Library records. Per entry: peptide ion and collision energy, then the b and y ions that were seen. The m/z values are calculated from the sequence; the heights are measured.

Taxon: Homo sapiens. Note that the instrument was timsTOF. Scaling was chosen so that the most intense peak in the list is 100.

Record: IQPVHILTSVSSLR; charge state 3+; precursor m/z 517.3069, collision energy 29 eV
BEGIN PEAKS
288.1686 <7> b5++
375.2350 <37> y3
462.2671 <40> y4
556.8248 <99> y10++
561.3355 <96> y5
575.3300 <100> b5
606.3589 <46> y11++
648.3675 <47> y6
654.8853 <64> y12++
718.9146 <63> y13++
749.4152 <37> y7
801.4981 <30> b7
862.4993 <98> y8
975.5833 <50> y9
END PEAKS

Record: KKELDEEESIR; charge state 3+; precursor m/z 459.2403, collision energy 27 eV
BEGIN PEAKS
288.2030 <22> y2
307.6790 <29> b5++
375.2350 <48> y3
386.2398 <27> b3
439.1985 <45> y7++
499.3239 <49> b4
501.2429 <12> b8++
504.2776 <100> y4
614.3508 <31> b5
624.3093 <47> y10++
633.3203 <24> y5
743.3934 <30> b6
762.3628 <42> y6
872.4360 <17> b7
877.3898 <31> y7
1001.4786 <12> b8
1119.5165 <27> y9
END PEAKS

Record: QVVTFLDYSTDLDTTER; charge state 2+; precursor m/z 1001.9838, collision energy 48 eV
BEGIN PEAKS
428.2504 <100> b4
506.2569 <62> y4
575.3188 <41> b5
621.2839 <50> y5
688.4028 <32> b6
734.3679 <60> y6
803.4298 <84> b7
849.3948 <51> y7
950.4425 <92> y8
1037.4746 <25> y9
1315.5648 <47> y11
1428.6489 <21> y12
END PEAKS

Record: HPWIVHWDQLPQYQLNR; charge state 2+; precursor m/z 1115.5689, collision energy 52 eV
BEGIN PEAKS
235.1190 <95> b2
534.2823 <28> b4
633.3508 <76> b5
693.3679 <24> y5
770.4097 <78> b6
918.4792 <93> y7
956.4890 <33> b7
1159.6218 <41> y9
1274.6488 <100> y10
1409.7113 <66> b11
1460.7281 <44> y11
END PEAKS

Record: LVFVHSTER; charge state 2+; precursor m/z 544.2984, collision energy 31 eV
BEGIN PEAKS
304.1616 <100> y2
405.2092 <51> y3
459.2966 <36> b4
875.4370 <47> y7
974.5054 <13> y8
END PEAKS